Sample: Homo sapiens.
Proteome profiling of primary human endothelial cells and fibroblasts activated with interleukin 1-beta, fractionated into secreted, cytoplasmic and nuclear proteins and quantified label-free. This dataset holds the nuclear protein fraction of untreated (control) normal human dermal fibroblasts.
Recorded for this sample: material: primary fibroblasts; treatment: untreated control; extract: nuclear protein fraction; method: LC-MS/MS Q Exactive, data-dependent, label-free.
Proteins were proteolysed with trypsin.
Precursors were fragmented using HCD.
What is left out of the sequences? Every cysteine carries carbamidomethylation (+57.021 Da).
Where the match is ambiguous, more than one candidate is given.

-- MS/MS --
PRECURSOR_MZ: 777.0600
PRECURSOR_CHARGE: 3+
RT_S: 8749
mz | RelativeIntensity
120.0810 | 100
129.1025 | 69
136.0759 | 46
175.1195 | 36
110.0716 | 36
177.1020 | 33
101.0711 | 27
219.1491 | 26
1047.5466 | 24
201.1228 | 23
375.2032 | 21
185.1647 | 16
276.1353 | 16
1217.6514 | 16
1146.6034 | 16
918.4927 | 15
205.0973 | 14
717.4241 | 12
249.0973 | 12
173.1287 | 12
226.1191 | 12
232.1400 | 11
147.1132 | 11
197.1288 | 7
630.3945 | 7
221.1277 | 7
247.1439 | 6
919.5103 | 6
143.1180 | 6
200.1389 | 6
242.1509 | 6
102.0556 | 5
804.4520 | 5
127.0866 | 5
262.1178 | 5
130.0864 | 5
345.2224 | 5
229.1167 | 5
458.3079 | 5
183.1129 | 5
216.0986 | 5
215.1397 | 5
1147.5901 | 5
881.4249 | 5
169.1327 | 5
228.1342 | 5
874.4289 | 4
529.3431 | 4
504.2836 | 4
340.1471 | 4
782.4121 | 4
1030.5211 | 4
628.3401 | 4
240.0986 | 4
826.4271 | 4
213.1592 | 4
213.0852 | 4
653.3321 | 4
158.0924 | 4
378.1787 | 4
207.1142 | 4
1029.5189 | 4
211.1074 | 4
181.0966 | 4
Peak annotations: imm(Q) (101.0711) | imm(E) (102.0556) | imm(F) (120.0810) | imm(Y) (136.0759) | y1-NH3 (158.0924) | y1 (175.1195) | internal KA (200.1389) | internal VE-CO (201.1228) | internal VE-H2O (211.1074) | a2 (219.1491) | internal QV (228.1342) | internal VE (229.1167) | internal AIG (242.1509) | b2 (247.1439) | internal FQ (276.1353) | y3 (345.2224) | b3 (375.2032) | y4 (458.3079) | y5 (529.3431) | y6 (630.3945) | y7 (717.4241) | y15++ (782.4121) | y8 (804.4520) | y9 (918.4927) | y10-H2O (1029.5189) | y10-NH3 (1030.5211) | y10 (1047.5466) | y11 (1146.6034) | y12 (1217.6514)
Top candidate: VFQVEYAM[Oxidation]KAVENSSTAIGIR
Assignment confidence: strong, 90%
Mods: oxidation on M8 | Molecular formula: C102H165N27O33S | Calculated monoisotopic mass: 2328.1784 Da | Error: -8.7 ppm | Protein: Proteasome subunit alpha type-3 (PSMA3, P25788) | Position in protein: 21-41